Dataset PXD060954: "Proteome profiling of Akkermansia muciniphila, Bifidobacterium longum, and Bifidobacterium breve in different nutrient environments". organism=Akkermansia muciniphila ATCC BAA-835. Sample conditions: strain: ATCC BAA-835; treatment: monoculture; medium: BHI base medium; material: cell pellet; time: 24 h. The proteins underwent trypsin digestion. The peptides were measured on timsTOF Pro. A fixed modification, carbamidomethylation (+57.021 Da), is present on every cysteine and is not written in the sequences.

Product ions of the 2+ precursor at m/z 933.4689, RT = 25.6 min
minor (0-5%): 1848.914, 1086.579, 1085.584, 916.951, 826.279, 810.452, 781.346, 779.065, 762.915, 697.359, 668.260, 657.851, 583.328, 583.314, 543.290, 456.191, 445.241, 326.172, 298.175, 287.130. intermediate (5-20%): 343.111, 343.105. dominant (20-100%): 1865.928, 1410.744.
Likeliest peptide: CAQ[Ammonia-loss]LPDIFQNIHLASR
How sure: tentative, 40%
Ions assigned: 326.17 -> int. LPD | 343.11 -> b3 | 456.19 -> b4 | 543.29 -> y9^2 | 583.33 -> y5 | 668.26 -> b6 | 697.36 -> y12-NH3^2 | 781.35 -> b7 | 810.45 -> y7 | 1085.58 -> y9 | 1086.58 -> y9 M+1 | 1410.74 -> y12 | 1865.93 -> parent